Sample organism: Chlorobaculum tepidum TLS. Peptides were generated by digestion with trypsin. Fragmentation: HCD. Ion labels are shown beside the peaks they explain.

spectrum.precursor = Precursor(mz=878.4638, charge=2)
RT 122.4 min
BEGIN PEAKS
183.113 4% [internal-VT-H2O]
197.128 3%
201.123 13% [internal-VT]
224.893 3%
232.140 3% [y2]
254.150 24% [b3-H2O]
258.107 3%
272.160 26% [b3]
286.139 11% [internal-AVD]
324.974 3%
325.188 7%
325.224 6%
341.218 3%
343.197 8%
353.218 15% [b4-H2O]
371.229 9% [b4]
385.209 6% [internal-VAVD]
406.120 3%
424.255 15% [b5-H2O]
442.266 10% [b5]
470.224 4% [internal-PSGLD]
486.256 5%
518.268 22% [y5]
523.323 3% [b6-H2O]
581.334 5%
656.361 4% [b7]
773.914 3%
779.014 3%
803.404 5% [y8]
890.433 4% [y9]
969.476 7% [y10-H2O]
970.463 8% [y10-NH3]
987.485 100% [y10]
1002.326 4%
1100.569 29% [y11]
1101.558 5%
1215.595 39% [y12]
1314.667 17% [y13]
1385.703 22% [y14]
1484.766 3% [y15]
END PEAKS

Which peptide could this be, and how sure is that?
AVTVAVDIPSGLDATNGR [0.99]

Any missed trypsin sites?
No missed sites.

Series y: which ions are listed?
y2, y5, y8, y9, y10, y11, y12, y13, y14 and y15.

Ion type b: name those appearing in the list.
b3, b4, b5 and b7.

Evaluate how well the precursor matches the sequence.
A theoretical m/z of 878.4654 puts the error at -1.8 ppm.